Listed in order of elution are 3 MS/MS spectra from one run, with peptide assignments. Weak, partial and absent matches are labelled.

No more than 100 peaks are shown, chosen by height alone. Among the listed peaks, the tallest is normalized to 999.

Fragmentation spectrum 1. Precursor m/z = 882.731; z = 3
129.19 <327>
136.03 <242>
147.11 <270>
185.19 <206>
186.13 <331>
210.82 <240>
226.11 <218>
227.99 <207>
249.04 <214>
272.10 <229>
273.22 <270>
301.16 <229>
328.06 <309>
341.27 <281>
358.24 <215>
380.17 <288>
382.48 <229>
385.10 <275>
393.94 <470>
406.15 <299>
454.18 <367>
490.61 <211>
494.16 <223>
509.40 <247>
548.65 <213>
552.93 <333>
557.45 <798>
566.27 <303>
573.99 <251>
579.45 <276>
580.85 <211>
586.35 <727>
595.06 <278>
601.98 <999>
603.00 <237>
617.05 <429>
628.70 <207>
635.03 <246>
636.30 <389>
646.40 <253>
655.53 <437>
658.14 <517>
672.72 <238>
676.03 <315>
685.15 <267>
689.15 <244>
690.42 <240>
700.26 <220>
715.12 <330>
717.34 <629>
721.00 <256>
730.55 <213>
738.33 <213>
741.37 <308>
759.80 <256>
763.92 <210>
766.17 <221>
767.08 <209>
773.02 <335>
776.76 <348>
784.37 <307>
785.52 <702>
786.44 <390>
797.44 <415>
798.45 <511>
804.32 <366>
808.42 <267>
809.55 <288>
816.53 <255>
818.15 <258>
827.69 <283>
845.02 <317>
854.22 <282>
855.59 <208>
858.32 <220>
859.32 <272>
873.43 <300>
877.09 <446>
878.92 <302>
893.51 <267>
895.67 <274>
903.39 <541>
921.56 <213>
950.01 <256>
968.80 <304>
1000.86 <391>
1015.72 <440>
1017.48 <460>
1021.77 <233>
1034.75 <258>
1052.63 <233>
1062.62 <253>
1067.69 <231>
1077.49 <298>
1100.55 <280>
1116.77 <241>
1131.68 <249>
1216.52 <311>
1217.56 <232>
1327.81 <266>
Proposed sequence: RDTNTESVNNANISC[Carbamidomethyl]DTS[Phospho]PLQTK selected as M+1 (80%) or RDTNTESVNNANISC[Carbamidomethyl]DTSPLQT[Phospho]K selected as M+1 (10%)
The site of the modification is ambiguous.
Assigned peaks (first sequence):
ion	m/z
b11²⁺	601.98
y5	586.35
b6	717.34
b8	903.39
b9	1017.48
b7	804.32
a1 or y1-H2O	129.19
y10	1216.52
b10²⁺	566.27
y1	147.11
b9²⁺	509.40
y10 M+1	1217.56
b2	272.10
b6-NH3	700.26
y3-H2O	358.24
y16²⁺	921.56

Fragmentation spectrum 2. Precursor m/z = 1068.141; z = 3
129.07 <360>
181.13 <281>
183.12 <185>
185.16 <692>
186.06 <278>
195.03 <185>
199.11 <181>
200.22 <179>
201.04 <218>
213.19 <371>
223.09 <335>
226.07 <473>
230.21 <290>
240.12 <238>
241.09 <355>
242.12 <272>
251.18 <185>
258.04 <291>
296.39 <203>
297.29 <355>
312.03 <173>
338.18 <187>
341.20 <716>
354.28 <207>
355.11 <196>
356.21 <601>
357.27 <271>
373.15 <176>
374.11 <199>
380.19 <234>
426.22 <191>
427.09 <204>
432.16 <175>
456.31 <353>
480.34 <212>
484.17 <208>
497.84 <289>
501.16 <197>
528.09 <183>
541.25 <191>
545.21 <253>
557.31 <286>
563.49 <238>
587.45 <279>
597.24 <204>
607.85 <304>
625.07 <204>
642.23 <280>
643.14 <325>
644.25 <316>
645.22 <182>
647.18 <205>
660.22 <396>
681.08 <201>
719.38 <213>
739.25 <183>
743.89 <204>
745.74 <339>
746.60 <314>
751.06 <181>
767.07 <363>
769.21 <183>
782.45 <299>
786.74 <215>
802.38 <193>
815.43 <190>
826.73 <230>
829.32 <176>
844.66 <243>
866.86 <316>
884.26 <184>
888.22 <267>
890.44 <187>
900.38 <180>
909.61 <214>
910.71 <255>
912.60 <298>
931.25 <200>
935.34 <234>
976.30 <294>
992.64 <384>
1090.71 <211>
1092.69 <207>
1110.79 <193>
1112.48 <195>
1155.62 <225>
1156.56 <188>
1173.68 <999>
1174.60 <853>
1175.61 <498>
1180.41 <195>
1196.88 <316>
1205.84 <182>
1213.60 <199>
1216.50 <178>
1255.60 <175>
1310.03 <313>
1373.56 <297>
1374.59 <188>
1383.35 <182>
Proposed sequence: QEDATDPTTSSTNELS[Phospho]AAEPTMVTSTHATK selected as M+1 (45%) or QEDATDPTTS[Phospho]STNELSAAEPTMVTSTHATK selected as M+1 (15%) or QEDATDPTT[Phospho]SSTNELSAAEPTMVTSTHATK selected as M+1 (10%) or QEDATDPTTSS[Phospho]TNELSAAEPTMVTSTHATK selected as M+1 (10%)
The site of the modification is ambiguous.
Assigned peaks (first sequence):
ion	m/z
y11	1173.68
y11 M+1	1174.60
b6	660.22
y1-H2O	129.07
b2-NH3	241.09
y4	456.31
y13 or b26²⁺	1373.56
b2	258.04
a2 or y2-H2O	230.21
y5	557.31
b6-H2O	642.23
y11²⁺	587.45
b5	545.21
y8	844.66
b2-H2O	240.12
y11-H2O	1155.62
b23-H3PO4²⁺	1180.41
b4-H2O	426.22
y11-H2O M+1	1156.56
b7-H2O or b14²⁺	739.25
b12-H2O	1216.50
b3	373.15

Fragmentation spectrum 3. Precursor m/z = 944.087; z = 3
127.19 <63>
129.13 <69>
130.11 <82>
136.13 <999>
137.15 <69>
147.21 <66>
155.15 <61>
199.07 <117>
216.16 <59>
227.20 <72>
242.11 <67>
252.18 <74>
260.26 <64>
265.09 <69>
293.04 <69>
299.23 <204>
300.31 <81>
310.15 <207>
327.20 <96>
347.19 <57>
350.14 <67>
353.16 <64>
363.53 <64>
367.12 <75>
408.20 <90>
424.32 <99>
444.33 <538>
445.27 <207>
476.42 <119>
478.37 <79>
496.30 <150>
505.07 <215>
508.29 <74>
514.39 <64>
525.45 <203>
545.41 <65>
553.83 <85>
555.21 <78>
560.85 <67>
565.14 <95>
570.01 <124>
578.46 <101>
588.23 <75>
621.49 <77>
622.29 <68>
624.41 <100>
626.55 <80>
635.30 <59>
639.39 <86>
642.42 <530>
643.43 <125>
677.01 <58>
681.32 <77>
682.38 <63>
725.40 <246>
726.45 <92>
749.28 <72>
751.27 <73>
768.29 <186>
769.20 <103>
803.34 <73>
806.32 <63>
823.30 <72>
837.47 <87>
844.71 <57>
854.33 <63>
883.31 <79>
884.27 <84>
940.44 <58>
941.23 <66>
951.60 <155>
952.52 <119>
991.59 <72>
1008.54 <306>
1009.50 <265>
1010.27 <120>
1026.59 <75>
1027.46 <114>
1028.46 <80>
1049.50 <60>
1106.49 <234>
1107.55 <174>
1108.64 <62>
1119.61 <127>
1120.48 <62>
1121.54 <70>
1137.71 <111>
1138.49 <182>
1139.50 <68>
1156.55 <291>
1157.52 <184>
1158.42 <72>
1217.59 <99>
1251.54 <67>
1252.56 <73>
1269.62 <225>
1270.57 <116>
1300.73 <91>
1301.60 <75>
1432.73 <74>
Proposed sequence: TAHNTNEN[Deamidated]GSELYYEGPET[Phospho]PTPSLK (85%)
Assigned peaks:
ion	m/z
imm. Y	136.13
y4	444.33
y6	642.42
y10-H3PO4	1008.54
b11	1156.55
y7-H3PO4	725.40
y10	1106.49
b12	1269.62
b3	310.15
y4 M+1	445.27
y9²⁺ or b5	525.45
b7	768.29
b11 M+1	1157.52
b11-H2O	1138.49
y10 M+1	1107.55
y9-H3PO4	951.60
y6 M+1	643.43
y9-H3PO4²⁺	476.42
b12 M+1	1270.57
b10	1027.46
y11-H3PO4	1137.71
b7 M+1	769.20
y6-H2O	624.41
b4	424.32
y11-H2O	1217.59
y7-H3PO4 M+1	726.45
y12-H3PO4	1300.73
b6	639.39
y10²⁺	553.83
y1-NH3	130.11
b12-H2O²⁺	626.55
b10 M+1	1028.46
b8	883.31
y12-H3PO4 M+1	1301.60
b5-NH3	508.29
b13	1432.73
b7-NH3	751.27
y7	823.30
y1-H2O	129.13
b12-H2O	1251.54
y1	147.21
y5	545.41
y2	260.26
b10²⁺	514.39
b2-H2O	155.15
y9	1049.50
b12²⁺	635.30
b9	940.44
y3	347.19

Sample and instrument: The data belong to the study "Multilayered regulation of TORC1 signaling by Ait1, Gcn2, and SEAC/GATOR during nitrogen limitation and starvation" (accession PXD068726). The sample derives from Saccharomyces cerevisiae. The protease here was trypsin. MS/MS acquired on Orbitrap Fusion Lumos. Low-resolution MS/MS; allow 0.5 m/z on fragment masses.